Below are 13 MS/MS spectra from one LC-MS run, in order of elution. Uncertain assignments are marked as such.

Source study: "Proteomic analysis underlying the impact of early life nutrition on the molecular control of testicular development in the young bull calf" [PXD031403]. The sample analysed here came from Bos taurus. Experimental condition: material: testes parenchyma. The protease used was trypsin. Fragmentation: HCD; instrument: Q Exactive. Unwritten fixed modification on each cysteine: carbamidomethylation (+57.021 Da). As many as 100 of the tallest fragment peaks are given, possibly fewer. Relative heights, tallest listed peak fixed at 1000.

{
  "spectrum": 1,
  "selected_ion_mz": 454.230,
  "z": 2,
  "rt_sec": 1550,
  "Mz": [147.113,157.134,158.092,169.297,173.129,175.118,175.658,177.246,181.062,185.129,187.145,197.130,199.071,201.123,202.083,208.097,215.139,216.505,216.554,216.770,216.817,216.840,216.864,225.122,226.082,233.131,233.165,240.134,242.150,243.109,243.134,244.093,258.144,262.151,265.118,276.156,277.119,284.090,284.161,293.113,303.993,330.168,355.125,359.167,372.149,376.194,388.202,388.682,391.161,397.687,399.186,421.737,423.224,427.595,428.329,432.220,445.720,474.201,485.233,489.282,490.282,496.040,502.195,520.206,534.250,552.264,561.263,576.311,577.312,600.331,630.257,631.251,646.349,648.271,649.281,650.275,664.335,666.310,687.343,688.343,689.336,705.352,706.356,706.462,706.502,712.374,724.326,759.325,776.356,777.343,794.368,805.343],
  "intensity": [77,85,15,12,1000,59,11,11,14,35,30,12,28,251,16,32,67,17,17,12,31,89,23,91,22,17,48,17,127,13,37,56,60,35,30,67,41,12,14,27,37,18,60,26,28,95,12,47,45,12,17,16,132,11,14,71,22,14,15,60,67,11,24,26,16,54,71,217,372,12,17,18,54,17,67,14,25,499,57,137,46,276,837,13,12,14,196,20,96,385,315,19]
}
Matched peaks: y1 (147.113); y2 (276.156); y3 (423.224); y4 (552.264); y5 (666.310); y6 (794.368); y6²⁺ (397.687); b2 (242.150); b4 (485.233); y2-H2O (258.144); y4-H2O (534.250); y5-NH3 (649.281); y6-H2O (776.356); y6-NH3 (777.343); y6-H2O²⁺ (388.682); b2-NH3 (225.122); precursor-NH3²⁺ (445.720); internal QNE (372.149); internal NEF (391.161); internal NEFE (520.206)
Best match: IQNEFEK (confident, 99%)
PTMs: none | Formula: C40H62N10O14
Likely interfering peptide: SLESINSR (2+, m/z 453.24): y1 (175.118); b2 (201.123); y2 (262.151); b3 (330.168); y3 (376.194); y4 (489.282); y5 (576.311); y6 (705.352)

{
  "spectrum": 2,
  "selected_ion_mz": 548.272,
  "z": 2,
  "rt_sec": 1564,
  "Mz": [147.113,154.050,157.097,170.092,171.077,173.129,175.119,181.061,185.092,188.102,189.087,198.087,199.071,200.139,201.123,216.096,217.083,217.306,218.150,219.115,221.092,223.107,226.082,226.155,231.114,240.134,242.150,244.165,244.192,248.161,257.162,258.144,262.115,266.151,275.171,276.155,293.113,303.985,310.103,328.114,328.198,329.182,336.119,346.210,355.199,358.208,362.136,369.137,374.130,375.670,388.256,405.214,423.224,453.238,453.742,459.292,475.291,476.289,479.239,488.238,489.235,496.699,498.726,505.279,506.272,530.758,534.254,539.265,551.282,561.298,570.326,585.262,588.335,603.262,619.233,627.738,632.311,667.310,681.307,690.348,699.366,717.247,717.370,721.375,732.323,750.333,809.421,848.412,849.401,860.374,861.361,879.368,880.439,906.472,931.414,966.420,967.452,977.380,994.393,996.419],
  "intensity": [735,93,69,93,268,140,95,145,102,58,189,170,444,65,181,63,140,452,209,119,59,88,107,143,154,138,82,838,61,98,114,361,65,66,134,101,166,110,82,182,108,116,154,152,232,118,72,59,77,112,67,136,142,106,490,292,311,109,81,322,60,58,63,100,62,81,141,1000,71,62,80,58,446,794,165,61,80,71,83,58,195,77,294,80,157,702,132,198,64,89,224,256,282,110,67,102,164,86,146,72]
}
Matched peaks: y1 (147.113); y2 (218.150); y3 (346.210); y4 (459.292); y5 (588.335); y6 (717.370); y7 (880.439); b2 (216.096); b6 (750.333); y2-H2O (200.139); y2-NH3 (201.123); y3-H2O (328.198); y3-NH3 (329.182); y5-H2O (570.326); y6-H2O (699.366); b2-H2O (198.087); b2-NH3 (199.071); b3-NH3 (362.136); b5-H2O (619.233); b6-H2O (732.323); b7-H2O (860.374); b7-NH3 (861.361); b8-H2O (931.414); a2 (188.102); precursor-H2O²⁺ (539.265)
Best match: QSYEEIQAK (confident, 99%)
PTMs: none | Formula: C47H74N12O18

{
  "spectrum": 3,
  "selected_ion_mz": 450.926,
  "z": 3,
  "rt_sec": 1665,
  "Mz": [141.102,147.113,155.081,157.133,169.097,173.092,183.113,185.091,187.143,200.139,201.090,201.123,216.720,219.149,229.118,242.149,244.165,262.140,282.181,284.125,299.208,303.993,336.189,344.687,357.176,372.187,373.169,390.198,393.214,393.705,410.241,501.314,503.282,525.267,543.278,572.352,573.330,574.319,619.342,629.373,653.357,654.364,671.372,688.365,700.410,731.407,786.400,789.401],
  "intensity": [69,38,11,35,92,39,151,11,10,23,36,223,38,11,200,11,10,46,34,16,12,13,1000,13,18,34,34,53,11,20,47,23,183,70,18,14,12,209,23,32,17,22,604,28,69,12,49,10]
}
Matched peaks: y1 (147.113); y4 (390.198); y5 (503.282); y6 (574.319); y7 (671.372); y7²⁺ (336.189); b2 (242.149); y4-H2O (372.187); y4-NH3 (373.169); y7-H2O (653.357); internal PA-CO (141.102); internal PA (169.097); internal PAL (282.181); internal LADG (357.176); internal PALADG (525.267)
Best match: QLEPLVPALADGK (possible, 40%); QLEPLVAPLADGK (unlikely, 35%)
These differ by one swap of neighbours.

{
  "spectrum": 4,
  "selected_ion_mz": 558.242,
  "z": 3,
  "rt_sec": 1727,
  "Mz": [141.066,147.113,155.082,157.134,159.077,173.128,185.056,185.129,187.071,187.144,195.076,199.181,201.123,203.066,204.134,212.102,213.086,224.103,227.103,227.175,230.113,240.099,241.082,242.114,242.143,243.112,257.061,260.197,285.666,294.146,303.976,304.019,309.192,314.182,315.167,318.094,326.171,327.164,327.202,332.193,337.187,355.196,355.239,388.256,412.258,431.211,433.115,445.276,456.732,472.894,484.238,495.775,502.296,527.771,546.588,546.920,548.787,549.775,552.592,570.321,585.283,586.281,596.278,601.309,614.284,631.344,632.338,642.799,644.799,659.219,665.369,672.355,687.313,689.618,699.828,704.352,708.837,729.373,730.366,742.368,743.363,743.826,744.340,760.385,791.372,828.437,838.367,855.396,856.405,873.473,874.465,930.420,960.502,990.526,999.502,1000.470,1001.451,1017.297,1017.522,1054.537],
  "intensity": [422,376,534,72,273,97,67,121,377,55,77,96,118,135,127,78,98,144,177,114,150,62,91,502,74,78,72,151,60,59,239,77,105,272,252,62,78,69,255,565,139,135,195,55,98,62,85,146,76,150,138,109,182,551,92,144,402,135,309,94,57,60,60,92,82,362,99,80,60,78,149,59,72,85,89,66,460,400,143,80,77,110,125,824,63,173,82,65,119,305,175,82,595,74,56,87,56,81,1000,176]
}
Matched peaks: y1 (147.113); y2 (294.146); y3 (431.211); y5 (601.309); y6 (672.355); y7 (729.373); y8 (828.437); y10 (1054.537); y10²⁺ (527.771); y11²⁺ (585.283); y12²⁺ (642.799); y14²⁺ (743.826); b2 (187.071); y7-CH4SO (665.369); y10-CH4SO²⁺ (495.775); a2 (159.077)
Best match: ADSDDDPEVGAGLHM(+15.99)K (confident, 99%)
PTMs: oxidation on M15 | Formula: C67H105N19O29S

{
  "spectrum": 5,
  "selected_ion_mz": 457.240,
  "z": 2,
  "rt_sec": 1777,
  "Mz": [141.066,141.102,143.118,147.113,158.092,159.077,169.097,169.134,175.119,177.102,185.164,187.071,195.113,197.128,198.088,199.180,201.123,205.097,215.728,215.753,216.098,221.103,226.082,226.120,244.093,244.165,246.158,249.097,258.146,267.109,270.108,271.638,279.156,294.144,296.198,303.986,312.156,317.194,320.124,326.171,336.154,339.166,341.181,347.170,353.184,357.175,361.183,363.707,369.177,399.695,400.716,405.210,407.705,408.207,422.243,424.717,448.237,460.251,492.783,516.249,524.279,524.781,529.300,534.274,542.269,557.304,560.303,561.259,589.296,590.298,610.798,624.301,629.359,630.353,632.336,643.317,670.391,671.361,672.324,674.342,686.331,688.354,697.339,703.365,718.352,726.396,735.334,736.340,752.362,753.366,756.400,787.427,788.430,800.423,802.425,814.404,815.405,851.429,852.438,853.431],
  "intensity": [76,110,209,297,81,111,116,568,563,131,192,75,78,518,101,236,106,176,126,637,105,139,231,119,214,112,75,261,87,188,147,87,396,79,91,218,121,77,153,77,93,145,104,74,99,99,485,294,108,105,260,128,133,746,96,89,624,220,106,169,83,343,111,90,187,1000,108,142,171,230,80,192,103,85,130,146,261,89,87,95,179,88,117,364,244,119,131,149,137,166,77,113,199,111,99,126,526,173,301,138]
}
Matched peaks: y1 (175.119); y3 (361.183); y4 (460.251); y5 (557.304); y5²⁺ (279.156); y6 (670.391); b2 (244.093); b3 (357.175); y1-NH3 (158.092); b2-H2O (226.082); b3-H2O (339.166); a2 (216.098); precursor-H2O²⁺ (448.237); internal DLP (326.171)
Best match: QDLPVGER (probable, 95%)
PTMs: none | Formula: C38H64N12O14

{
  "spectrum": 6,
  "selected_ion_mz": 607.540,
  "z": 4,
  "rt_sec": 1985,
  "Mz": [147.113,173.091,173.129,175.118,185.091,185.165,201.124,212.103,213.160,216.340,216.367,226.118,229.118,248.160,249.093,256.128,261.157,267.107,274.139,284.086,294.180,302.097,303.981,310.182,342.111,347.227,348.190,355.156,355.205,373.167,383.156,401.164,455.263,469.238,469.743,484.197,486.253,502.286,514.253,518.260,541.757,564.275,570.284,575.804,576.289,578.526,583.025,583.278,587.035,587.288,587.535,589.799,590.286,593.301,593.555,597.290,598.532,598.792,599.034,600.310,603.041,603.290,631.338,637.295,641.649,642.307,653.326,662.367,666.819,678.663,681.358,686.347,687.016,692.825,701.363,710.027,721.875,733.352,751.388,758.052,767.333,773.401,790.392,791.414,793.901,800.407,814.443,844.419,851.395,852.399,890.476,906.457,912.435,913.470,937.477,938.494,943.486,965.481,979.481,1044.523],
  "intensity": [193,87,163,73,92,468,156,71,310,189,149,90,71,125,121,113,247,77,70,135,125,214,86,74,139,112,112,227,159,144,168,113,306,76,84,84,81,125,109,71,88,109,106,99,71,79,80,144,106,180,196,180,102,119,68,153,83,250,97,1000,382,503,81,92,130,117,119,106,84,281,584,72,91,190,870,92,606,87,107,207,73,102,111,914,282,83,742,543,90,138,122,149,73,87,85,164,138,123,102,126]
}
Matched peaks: y1 (147.113); y2 (261.157); y5 (631.338); y12²⁺ (721.875); y13²⁺ (790.392); y14³⁺ (570.284); y15²⁺ (912.435); y16³⁺ (641.649); y18³⁺ (733.352); b2-H2O (212.103); b8-H2O²⁺ (484.197); precursor-H2O⁴⁺ (603.041); precursor-NH3⁴⁺ (603.290)
Best match: QTM(+15.99)QVDEHPRPQTTMEQLNK (probable, 90%)
PTMs: oxidation on M3 | Formula: C99H163N31O36S2

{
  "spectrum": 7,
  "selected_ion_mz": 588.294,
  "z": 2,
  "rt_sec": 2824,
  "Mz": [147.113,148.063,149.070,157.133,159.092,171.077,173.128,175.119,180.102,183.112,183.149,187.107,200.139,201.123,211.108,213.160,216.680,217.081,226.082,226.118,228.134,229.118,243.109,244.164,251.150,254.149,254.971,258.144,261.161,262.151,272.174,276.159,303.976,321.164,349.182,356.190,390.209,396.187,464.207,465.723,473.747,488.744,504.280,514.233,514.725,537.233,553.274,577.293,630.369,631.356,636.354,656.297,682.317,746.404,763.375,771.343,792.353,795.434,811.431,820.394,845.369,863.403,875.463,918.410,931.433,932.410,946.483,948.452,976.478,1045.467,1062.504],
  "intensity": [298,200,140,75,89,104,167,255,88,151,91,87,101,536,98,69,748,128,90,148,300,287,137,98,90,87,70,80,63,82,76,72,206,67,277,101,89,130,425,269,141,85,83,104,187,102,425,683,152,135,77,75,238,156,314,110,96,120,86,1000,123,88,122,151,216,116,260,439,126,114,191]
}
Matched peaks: y1 (175.119); y2 (262.151); y3 (349.182); y4 (464.207); y5 (577.293); y6 (763.375); y7 (820.394); y8 (948.452); y9 (1062.504); b2 (228.134); b3 (356.190); y8-NH3 (931.433); y8-H2O²⁺ (465.723); y9-NH3 (1045.467); b2-NH3 (211.108); b4-NH3 (396.187); a2 (200.139); immonium W (159.092)
Best match: INQGWLDSSR (confident, 99%)
PTMs: none | Formula: C50H78N16O17

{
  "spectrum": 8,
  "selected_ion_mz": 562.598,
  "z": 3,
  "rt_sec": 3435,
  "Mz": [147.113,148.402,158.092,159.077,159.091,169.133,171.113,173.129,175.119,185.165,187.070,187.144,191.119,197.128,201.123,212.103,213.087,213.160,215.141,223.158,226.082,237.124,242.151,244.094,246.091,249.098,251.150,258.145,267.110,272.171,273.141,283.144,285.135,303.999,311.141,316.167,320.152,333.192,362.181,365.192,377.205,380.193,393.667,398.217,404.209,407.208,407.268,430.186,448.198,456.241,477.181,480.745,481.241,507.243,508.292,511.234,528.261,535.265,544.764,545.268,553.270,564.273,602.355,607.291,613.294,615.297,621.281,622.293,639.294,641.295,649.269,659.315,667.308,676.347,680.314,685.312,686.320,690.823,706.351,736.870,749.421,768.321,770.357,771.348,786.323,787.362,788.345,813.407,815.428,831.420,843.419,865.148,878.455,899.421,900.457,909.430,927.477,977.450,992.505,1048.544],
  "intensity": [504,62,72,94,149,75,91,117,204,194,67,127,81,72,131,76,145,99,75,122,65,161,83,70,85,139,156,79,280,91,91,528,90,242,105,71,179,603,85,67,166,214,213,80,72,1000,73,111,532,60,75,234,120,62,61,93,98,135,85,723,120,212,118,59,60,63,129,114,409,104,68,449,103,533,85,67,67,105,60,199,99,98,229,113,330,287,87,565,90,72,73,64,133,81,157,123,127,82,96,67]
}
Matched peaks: y1 (147.113); y2 (333.192); y4 (545.268); y4²⁺ (273.141); y5 (659.315); y6 (787.362); y7 (900.457); b2 (267.110); b3 (380.193); b4 (511.234); b5 (639.294); b5²⁺ (320.152); b6 (786.323); b6²⁺ (393.667); b7 (899.421); y2-NH3 (316.167); y5-H2O (641.295); y6-NH3 (770.357); b2-H2O (249.098); b3-H2O (362.181); b5-H2O (621.281); b5-H2O²⁺ (311.141); b6-H2O (768.321); immonium W (159.091)
Best match: EHIMQM(+15.99)LQNPDWK (confident, 99%)
PTMs: oxidation on M6 | Formula: C73H112N20O22S2

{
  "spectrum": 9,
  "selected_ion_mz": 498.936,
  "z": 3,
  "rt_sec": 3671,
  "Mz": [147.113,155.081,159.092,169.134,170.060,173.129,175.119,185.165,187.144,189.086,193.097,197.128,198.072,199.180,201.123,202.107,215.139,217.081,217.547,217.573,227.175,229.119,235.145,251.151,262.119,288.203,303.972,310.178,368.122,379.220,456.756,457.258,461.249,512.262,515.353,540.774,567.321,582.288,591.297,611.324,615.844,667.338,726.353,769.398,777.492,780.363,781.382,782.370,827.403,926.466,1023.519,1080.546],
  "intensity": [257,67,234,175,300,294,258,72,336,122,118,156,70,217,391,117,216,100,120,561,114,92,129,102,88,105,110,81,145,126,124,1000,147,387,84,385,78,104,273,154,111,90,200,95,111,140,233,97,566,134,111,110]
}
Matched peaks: y1 (175.119); y5 (611.324); y6 (726.353); y7 (827.403); y8 (926.466); y9 (1023.519); y9²⁺ (512.262); y10 (1080.546); y10²⁺ (540.774); y11²⁺ (591.297); b2 (201.123); y11-H2O²⁺ (582.288); a2 (173.129)
Best match: LSLTGPVTDDALHR (confident, 99%)
PTMs: none | Formula: C64H107N19O22

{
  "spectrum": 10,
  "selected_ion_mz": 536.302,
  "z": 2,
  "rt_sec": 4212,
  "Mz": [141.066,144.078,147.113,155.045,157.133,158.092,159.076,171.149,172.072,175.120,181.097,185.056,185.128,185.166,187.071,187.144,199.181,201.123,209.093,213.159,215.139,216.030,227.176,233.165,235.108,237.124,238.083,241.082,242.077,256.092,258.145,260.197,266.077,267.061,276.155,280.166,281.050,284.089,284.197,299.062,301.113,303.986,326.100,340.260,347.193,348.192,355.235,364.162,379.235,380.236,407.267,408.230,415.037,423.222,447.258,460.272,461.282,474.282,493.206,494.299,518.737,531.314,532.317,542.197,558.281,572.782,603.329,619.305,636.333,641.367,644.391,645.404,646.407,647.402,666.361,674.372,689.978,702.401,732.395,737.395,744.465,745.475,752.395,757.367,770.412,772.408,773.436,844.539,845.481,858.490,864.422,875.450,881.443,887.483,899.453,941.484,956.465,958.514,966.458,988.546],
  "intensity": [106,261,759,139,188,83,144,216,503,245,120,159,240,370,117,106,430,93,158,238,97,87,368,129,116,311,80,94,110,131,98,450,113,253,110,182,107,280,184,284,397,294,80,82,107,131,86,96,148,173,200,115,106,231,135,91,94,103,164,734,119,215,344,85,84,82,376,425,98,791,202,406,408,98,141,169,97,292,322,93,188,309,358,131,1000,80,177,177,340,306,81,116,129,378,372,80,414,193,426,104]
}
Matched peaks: y1 (175.120); y3 (474.282); y4 (603.329); y5 (702.401); y6 (773.436); y7 (887.483); y8 (958.514); b2 (185.128); y1-NH3 (158.092); y8-NH3 (941.484); a2 (157.133)
Best match: LANAVELWR (probable, 90%)
PTMs: none | Formula: C49H78N14O13
Likely interfering peptide: NGEEFSFLK (2+, m/z 535.76): y1 (147.113); b2 (172.072); y2 (260.197); y3 (407.267); y4 (494.299); y5 (641.367); y6 (770.412); y7 (899.453)

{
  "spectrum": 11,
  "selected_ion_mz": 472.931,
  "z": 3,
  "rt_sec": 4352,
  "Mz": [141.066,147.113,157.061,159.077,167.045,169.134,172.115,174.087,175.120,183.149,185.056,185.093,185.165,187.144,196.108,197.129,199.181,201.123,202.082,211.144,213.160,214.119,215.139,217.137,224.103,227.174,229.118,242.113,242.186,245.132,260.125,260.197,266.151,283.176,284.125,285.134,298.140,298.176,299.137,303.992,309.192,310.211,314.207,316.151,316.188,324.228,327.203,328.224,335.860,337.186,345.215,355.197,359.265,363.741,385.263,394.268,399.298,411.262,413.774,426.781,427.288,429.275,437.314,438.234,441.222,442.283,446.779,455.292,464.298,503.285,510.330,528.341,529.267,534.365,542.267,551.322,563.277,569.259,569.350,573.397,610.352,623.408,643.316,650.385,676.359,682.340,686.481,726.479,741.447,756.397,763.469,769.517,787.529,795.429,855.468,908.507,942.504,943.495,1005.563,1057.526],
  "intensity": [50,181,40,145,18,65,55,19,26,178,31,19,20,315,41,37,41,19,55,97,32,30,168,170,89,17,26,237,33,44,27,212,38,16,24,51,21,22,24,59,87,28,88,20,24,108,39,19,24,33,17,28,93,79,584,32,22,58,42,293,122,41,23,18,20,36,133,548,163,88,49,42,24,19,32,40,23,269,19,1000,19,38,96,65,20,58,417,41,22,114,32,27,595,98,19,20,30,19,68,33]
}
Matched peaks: y1 (175.120); y4 (569.259); y4²⁺ (285.134); y5 (682.340); y6 (795.429); y7 (908.507); y8 (1005.563); y8²⁺ (503.285); b2 (202.082); b3 (299.137); y9-NH3²⁺ (551.322); b2-NH3 (185.056); a2 (174.087)
Best match: SNPIPILIPCHR (probable, 90%)
PTMs: only the fixed ones | Formula: C63H105N19O16S
Likely interfering peptide: GTTITLVLK (2+, m/z 473.30): y1 (147.113); b2 (159.077); b3 (260.125); y2 (260.197); y3 (359.265); y5 (573.397); y6 (686.481); y7 (787.529)

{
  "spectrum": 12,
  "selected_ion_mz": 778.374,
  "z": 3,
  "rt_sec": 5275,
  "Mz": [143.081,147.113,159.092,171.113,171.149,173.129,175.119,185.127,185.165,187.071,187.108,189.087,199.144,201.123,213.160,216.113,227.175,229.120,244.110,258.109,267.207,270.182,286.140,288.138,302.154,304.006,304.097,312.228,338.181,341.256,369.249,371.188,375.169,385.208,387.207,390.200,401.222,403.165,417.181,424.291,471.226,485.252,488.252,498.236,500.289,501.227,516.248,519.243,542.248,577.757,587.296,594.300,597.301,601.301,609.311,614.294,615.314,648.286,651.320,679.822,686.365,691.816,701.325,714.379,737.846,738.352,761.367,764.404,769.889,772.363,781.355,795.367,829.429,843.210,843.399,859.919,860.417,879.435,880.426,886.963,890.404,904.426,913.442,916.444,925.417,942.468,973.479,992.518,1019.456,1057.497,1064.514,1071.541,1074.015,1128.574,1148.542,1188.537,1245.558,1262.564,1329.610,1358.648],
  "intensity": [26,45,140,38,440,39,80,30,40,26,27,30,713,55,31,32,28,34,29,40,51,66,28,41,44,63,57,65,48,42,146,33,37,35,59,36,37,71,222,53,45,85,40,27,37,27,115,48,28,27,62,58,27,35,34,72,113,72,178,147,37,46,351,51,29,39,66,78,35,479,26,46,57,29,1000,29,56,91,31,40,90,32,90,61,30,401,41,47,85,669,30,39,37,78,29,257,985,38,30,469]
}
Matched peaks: y1 (147.113); y3 (390.200); y4 (519.243); y5 (648.286); y6 (761.367); y7 (890.404); y8 (1019.456); y10 (1262.564); b7 (829.429); b9 (1071.541); b10 (1128.574); y4-H2O (501.227); precursor-H2O³⁺ (772.363); immonium W (159.092)
Best match: KIEDLTELEGWEELEENEK (probable, 90%)
PTMs: none | Formula: C101H157N23O40
Likely interfering peptide: VVIGMDVAASEFYR (2+, m/z 778.89): y1 (175.119); b2 (199.144); b3 (312.228); y2 (338.181); b4 (369.249); y3 (485.252); b5 (500.289); y4 (614.294); b6 (615.314); y5 (701.325); y7 (843.399); y8 (942.468); y9 (1057.497); y10 (1188.537); y11 (1245.558); y12 (1358.648)

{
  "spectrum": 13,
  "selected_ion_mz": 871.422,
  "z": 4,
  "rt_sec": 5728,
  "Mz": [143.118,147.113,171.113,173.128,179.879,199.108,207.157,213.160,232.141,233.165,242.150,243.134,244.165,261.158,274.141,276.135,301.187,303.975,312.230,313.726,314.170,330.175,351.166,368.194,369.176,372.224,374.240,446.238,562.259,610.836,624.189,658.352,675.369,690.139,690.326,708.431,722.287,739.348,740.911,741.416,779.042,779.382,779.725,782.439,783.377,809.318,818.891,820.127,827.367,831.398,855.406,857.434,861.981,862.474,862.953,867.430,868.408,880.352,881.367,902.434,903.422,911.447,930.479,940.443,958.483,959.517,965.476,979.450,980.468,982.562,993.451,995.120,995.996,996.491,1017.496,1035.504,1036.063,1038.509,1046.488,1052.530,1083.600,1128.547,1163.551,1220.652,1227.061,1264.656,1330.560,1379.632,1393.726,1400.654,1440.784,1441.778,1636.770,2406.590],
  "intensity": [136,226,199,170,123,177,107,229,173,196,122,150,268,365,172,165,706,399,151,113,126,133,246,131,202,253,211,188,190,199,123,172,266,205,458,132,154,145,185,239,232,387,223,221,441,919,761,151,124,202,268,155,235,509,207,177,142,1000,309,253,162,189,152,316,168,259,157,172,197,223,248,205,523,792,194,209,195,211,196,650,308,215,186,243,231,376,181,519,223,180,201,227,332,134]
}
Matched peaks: y2 (232.141); y5 (562.259); y6 (722.287); y7 (809.318); y8 (880.352); y9 (993.451); y13 (1379.632); b2 (243.134); b3 (314.170); b12²⁺ (690.326); b13²⁺ (783.377); b14 (1636.770); b14²⁺ (818.891); b15²⁺ (867.430); b18²⁺ (995.996); b19²⁺ (1052.530); y22-H2O²⁺ (1128.547); b16-NH3²⁺ (902.434); b17-H2O²⁺ (958.483); b18²⁺ isotope (996.491)
Best match: LEAHSDWVRDVAWAPSIGLPTSTIASCSQDGR (probable, 90%)
PTMs: only the fixed ones | Formula: C150H232N44O50S